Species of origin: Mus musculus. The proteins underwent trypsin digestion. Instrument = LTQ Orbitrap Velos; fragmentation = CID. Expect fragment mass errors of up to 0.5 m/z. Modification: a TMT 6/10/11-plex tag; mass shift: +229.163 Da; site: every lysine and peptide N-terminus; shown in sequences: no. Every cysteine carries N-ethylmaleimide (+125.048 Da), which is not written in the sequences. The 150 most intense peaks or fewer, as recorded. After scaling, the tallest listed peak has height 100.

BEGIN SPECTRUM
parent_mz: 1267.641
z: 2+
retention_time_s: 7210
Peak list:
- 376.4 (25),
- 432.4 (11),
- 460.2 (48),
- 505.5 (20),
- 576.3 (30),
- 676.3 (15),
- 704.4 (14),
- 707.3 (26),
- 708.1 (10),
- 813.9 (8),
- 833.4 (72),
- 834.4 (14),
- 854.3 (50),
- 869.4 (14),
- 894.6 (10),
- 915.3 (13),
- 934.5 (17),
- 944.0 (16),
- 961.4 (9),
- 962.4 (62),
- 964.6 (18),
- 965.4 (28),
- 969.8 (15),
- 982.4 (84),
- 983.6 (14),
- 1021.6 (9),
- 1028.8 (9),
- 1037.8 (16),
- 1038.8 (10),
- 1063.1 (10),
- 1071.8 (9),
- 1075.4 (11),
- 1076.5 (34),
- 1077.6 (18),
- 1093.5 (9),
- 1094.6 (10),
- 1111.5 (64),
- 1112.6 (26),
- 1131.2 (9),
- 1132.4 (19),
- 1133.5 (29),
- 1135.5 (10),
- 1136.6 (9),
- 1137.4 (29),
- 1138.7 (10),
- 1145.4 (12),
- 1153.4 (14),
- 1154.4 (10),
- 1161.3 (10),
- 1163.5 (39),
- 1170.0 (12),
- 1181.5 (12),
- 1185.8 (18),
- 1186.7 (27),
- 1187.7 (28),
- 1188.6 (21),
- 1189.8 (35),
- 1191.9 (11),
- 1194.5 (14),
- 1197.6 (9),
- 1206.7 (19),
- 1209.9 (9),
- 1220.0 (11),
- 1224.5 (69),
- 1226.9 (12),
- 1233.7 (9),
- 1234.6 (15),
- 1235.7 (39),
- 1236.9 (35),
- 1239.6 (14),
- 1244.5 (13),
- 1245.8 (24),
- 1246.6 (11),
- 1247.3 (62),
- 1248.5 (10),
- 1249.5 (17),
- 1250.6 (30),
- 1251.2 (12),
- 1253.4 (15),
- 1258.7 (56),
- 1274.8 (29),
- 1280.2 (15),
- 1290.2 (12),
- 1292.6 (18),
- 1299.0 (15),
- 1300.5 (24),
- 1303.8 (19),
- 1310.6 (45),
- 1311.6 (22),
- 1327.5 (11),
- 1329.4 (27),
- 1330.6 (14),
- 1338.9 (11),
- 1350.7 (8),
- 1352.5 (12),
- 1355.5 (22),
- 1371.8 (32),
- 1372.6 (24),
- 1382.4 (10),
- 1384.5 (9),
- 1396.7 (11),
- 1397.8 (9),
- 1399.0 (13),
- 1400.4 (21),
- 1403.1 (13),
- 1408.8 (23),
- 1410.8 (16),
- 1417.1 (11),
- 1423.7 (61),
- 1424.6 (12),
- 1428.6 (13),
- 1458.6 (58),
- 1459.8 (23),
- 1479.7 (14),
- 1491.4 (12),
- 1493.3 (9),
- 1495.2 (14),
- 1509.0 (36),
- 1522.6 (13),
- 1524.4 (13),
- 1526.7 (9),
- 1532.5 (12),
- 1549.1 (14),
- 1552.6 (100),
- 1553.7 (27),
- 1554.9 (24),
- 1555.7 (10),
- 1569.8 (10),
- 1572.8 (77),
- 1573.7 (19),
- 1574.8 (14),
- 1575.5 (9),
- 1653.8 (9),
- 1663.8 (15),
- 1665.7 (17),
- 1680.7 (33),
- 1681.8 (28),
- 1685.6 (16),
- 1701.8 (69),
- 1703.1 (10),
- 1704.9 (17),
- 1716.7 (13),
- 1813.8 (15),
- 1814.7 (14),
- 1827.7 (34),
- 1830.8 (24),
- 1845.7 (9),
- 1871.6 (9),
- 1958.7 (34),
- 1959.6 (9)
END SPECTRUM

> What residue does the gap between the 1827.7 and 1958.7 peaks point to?
It works out to 131.0, which fits methionine (M) (residue mass 131.0).

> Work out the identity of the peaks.
460.2 b2, 576.3 y3, 676.3 a4, 704.4 b4, 707.3 y4, 833.4 b5, 834.4 b5 isotope, 854.3 y5, 934.5 a6, 962.4 b6, 965.4 y6-NH3, 982.4 y6, 1076.5 b7, 1077.6 b7 isotope, 1093.5 y7-H2O or y16-H2O++, 1111.5 y7, 1112.6 y7 isotope, 1163.5 b8, 1224.5 y8, 1258.7 parent-H2O++, 1310.6 b9, 1311.6 b9 isotope, 1371.8 y9, 1372.6 y9 isotope, 1423.7 b10, 1424.6 b10 isotope, 1458.6 y10, 1459.8 y10 isotope, 1552.6 b11, 1553.7 b11 isotope, 1572.8 y11, 1573.7 y11 isotope, 1680.7 b12, 1681.8 b12 isotope, 1701.8 y12, 1813.8 y13-NH3, 1814.7 y13-NH3 isotope, 1827.7 b13, 1830.8 y13, 1958.7 b14, 1959.6 b14 isotope

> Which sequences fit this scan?
TEPFEENSFLEQFMAEK, probability 99%

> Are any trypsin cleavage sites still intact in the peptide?
No missed sites.